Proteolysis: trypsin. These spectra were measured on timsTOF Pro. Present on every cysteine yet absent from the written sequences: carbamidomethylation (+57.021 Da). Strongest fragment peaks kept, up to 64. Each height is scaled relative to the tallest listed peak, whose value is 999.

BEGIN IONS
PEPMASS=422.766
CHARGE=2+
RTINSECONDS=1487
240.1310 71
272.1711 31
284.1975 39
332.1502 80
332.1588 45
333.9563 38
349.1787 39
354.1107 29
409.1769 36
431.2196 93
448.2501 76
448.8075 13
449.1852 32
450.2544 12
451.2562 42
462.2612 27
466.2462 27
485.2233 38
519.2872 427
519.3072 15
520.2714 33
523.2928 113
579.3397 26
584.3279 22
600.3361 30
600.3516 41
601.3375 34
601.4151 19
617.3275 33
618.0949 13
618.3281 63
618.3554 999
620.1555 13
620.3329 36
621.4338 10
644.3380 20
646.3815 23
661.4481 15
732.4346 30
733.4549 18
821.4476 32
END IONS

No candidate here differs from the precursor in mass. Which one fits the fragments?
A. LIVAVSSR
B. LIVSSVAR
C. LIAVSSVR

Choose A, LIVAVSSR.

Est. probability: 0.99
What each peak is: 349.1787 (y3+); 448.2501 (y4+); 519.2872 (y5+); 618.3554 (y6+); 332.1588 (y3-NH3+); 431.2196 (y4-NH3+); 600.3516 (y6-H2O+); 601.3375 (y6-NH3+); 284.1975 (int(IVA))